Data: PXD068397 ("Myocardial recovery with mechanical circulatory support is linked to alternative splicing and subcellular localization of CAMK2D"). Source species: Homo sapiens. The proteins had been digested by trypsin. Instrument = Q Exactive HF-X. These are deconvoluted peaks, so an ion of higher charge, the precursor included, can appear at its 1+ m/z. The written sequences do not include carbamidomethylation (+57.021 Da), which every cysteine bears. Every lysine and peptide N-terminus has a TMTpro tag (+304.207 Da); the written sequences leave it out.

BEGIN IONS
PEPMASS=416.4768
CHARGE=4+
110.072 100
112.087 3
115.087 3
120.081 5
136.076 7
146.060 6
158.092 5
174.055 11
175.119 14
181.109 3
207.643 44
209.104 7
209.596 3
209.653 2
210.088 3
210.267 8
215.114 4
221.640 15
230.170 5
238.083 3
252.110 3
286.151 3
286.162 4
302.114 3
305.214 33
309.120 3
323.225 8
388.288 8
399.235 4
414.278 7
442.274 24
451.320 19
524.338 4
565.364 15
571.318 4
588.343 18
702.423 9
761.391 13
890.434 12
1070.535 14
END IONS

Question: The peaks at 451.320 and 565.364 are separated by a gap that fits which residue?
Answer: Gap of 114.044 observed, consistent with residue mass 114.043 for asparagine (N).

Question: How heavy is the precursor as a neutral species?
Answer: Mass (neutral) 1661.878 Da, computed as (m/z − 1.00728) × 4.

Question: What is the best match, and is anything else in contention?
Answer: HEW[Trp->Kynurenin]EAHNK (confidence 0.90)

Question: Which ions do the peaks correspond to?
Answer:
ion	m/z
imm. H	110.072
internal AH-CO	181.109
internal AH	209.104
b1++	221.640
internal HN	252.110
b2++	286.162
whole tag	305.214
a1	414.278
b1	442.274
y1	451.320
y2	565.364
b2	571.318
y3	702.423
b3	761.391
b4	890.434

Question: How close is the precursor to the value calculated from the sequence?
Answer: Theoretical m/z 416.4766; mass error +0.6 ppm.

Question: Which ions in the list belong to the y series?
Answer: y1, y2 and y3.

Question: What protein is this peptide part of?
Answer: Spectrin beta chain, non-erythrocytic 1 (SPTBN1, Q01082), residues 2208 to 2215.

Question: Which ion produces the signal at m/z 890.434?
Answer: Ion b4 is the peak at m/z 890.434: the first 4 residues (HEWE), charge 1+.